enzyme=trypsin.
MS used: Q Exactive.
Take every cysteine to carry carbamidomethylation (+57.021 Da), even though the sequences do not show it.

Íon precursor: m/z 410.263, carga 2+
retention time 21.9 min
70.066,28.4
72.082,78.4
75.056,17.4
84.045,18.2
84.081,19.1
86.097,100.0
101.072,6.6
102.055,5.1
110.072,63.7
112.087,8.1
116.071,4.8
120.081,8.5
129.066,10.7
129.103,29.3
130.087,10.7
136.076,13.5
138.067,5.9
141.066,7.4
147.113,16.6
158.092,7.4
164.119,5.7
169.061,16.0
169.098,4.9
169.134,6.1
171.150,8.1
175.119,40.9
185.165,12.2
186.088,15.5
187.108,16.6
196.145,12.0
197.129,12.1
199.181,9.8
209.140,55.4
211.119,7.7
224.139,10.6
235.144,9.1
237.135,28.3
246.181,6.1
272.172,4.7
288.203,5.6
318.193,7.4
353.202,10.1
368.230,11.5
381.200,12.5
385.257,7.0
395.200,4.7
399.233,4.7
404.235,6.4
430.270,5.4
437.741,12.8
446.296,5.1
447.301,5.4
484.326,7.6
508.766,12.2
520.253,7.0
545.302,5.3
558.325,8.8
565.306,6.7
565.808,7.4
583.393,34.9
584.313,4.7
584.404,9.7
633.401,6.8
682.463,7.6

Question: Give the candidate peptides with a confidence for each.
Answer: {"HVVVPLR": "very high"}

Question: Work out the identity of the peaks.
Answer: {"y1": 175.119, "y2": 288.203, "y3": 385.257, "y4": 484.326, "y5": 583.393, "y6": 682.463, "b2": 237.135, "y1-NH3": 158.092, "y3-NH3": 368.230, "b3-H2O": 318.193, "a2": 209.140, "internal VP-CO": 169.134, "internal VP": 197.129, "immonium P": 70.066, "immonium V": 72.082, "immonium L/I": 86.097, "immonium H": 110.072, "immonium R-NH3": 112.087}

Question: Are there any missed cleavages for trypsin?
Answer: It has none.